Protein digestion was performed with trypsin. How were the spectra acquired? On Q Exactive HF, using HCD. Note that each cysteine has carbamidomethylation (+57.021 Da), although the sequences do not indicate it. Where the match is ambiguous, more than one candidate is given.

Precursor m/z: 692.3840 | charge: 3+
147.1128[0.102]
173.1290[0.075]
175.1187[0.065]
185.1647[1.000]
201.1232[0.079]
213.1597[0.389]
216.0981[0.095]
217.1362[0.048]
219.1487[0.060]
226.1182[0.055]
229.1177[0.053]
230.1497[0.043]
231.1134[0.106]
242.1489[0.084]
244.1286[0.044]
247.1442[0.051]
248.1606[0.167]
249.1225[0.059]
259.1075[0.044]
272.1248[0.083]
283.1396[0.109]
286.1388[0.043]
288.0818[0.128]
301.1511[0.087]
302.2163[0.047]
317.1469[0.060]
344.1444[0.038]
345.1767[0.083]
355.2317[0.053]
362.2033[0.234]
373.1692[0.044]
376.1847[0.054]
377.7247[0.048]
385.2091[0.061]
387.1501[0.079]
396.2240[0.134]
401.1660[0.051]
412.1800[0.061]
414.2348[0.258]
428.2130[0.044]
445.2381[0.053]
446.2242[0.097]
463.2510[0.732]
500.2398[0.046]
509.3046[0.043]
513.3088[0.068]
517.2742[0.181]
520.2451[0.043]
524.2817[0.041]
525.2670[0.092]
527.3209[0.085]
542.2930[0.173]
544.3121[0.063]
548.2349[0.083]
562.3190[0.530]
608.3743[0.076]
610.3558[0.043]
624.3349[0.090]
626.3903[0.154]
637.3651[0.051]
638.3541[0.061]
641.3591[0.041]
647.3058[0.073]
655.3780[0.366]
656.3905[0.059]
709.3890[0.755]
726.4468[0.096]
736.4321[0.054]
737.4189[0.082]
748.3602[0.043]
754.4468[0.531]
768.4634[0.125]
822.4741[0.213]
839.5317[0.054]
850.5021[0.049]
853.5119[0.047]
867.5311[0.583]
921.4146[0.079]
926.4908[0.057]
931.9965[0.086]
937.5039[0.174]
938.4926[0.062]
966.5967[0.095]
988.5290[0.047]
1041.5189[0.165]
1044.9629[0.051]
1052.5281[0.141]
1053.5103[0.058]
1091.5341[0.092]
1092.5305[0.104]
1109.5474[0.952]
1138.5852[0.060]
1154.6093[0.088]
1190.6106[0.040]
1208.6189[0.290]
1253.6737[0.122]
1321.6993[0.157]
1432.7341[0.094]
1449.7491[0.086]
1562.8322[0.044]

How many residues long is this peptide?
19 residues in total.

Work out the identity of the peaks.
y_1 +K 147.1128, y_2 +T 248.1606, y_3 +N 362.2033, y_4 +T 463.2510, y_5 +V 562.3190, y_6 +F 709.3890, y_7 +L 822.4741, y_8 +D 937.5039, y_9 +D 1052.5281, y_10 +G 1109.5474, y_11 +V 1208.6189, y_12 +L 1321.6993, y_13 +Q 1449.7491, y_14 +I 1562.8322, y_17++ +GDK 931.9965, y_18++ +L 988.5290, b_2 +VL 213.1597, b_4 +GD 385.2091, b_5 +K 513.3088, b_6 +I 626.3903, b_7 +Q 754.4468, b_7++ 377.7247, b_8 +L 867.5311, b_9 +V 966.5967, b_12 +GDD 1253.6737, y_2-H2O 230.1497, y_3-NH3 345.1767, y_4-H2O 445.2381, y_4-NH3 446.2242, y_5-H2O 544.3121, y_10-H2O 1091.5341, y_10-NH3 1092.5305, y_11-H2O 1190.6106, y_13-NH3 1432.7341, b_6-H2O 608.3743, b_7-H2O 736.4321, b_7-NH3 737.4189, b_8-NH3 850.5021, a_2 185.1647, a_7 726.4468, a_8 839.5317, VT-CO internal 173.1290, VT internal 201.1232, TN internal 216.0981, FV-CO internal 219.1487, DL internal 229.1177, IQ internal 242.1489, DK internal 244.1286, FV internal 247.1442, VGD internal 272.1248, LGD internal 286.1388, GDD internal 288.0818, GDK internal 301.1511, TNT internal 317.1469, DDL internal 344.1444, IQL internal 355.2317, DLF internal 376.1847, VGDD internal 387.1501, GDDL internal 401.1660, LGDK internal 414.2348

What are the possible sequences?
VLGDKIQLVGDDLFVTNTK [very high]

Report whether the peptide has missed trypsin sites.
Yes, 1; the enzyme did not cut after K5.

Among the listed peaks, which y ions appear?
y1, y2, y3, y4, y5, y6, y7, y8, y9, y10, y11, y12, y13, y14, y17 and y18.